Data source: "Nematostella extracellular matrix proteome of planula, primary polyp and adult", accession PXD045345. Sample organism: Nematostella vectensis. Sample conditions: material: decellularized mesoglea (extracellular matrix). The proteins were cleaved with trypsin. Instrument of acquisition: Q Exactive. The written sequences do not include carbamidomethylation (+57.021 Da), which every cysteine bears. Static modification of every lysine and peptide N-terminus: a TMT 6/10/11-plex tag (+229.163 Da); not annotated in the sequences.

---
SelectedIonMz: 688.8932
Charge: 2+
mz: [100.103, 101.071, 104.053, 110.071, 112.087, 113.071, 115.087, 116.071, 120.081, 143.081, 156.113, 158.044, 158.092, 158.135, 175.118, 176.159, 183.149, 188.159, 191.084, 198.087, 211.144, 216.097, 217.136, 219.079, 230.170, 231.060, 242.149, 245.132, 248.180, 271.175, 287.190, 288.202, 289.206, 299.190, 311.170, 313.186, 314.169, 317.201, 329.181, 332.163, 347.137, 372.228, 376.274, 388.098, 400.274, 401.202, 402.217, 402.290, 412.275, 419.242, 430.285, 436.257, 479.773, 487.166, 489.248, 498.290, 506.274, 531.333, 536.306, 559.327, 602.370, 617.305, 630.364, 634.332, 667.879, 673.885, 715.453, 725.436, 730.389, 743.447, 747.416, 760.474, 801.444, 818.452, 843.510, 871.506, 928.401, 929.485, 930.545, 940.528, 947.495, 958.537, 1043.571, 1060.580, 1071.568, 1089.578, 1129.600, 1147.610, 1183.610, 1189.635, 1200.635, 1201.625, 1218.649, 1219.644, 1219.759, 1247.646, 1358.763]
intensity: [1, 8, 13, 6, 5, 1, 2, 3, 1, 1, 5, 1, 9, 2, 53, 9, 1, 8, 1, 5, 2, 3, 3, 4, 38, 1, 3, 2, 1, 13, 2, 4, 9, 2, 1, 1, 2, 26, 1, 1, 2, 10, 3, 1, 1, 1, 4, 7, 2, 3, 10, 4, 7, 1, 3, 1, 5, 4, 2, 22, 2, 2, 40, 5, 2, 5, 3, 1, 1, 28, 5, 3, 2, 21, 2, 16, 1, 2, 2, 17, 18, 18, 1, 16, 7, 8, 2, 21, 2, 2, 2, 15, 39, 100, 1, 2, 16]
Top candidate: SIEALQSMLR
P(correct): 99%
Chemical formula: C56[13C]4H106N15[15N]O18S
Monoisotopic mass: 1375.7696 Da
Precursor mass error: +1.6 ppm
Matched intensity: 62%
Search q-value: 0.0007
From protein: Peripheral plasma membrane protein CASK (NEMVEDRAFT_v1g209174, A7SAA1)
Location: 594-603
Species: Nematostella vectensis
Precursor neutral mass: 1375.772 Da
Peak annotations: 175.12 (y1) | 288.20 (y2) | 419.24 (y3) | 506.27 (y4) | 634.33 (y5) | 747.42 (y6) | 818.45 (y7) | 947.50 (y8) | 1060.58 (y9) | 317.20 (b1) | 430.29 (b2) | 559.33 (b3) | 630.36 (b4) | 743.45 (b5) | 871.51 (b6) | 958.54 (b7) | 1089.58 (b8) | 158.09 (y1-NH3) | 271.18 (y2-NH3) | 402.22 (y3-NH3) | 489.25 (y4-NH3) | 617.31 (y5-NH3) | 730.39 (y6-NH3) | 929.49 (y8-H2O) | 412.28 (b2-H2O) | 725.44 (b5-H2O) | 940.53 (b7-H2O) | 1071.57 (b8-H2O) | 289.21 (a1) | 402.29 (a2) | 531.33 (a3) | 602.37 (a4) | 715.45 (a5) | 843.51 (a6) | 930.55 (a7) | 191.08 (SM-CO internal) | 198.09 (QS-H2O internal) | 216.10 (QS internal) | 217.14 (ML-CO internal) | 219.08 (SM internal) | 242.15 (LQ internal) | 245.13 (ML internal) | 311.17 (LQS-H2O internal) | 313.19 (ALQ internal) | 314.17 (IEA internal) | 329.18 (LQS internal) | 332.16 (SML internal) | 347.14 (QSM internal) | 101.07 (immonium Q) | 104.05 (immonium M) | 112.09 (immonium R-NH3) | 230.17 (whole tag)